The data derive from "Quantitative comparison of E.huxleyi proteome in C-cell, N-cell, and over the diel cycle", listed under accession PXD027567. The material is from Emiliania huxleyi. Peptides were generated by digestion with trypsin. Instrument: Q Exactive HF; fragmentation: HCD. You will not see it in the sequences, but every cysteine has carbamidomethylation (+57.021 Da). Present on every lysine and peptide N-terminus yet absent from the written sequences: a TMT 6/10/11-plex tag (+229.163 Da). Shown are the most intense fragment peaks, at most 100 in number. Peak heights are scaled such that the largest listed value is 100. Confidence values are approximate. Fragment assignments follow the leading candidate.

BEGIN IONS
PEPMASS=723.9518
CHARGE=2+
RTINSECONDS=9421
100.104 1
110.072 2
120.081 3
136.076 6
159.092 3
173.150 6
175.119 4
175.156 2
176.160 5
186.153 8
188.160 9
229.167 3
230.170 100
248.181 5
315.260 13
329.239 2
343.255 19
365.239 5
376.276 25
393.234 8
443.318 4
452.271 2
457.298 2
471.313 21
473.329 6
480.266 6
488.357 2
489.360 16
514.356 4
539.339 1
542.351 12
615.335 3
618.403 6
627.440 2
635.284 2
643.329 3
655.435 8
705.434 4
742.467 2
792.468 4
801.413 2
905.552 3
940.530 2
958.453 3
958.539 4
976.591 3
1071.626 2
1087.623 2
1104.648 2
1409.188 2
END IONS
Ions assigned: 376.276 -> y1 | 489.360 -> y2 | 618.403 -> y3 | 705.434 -> y4 | 792.468 -> y5 | 905.552 -> y6 | 976.591 -> y7 | 1104.648 -> y8 | 343.255 -> b1 | 471.313 -> b2 | 542.351 -> b3 | 655.435 -> b4 | 742.467 -> b5 | 958.539 -> b7 | 1071.626 -> b8 | 1087.623 -> y8-NH3 | 940.530 -> b7-H2O | 315.260 -> a1 | 443.318 -> a2 | 514.356 -> a3 | 627.440 -> a4 | 230.170 -> intact tag
Likeliest peptide: LQALSSELK, probability 99%
Calculated mass: 1445.8859 Da
Mass error: +2.2 ppm
Precursor neutral mass: 1445.889 Da
Order not fixed by the main ion series: none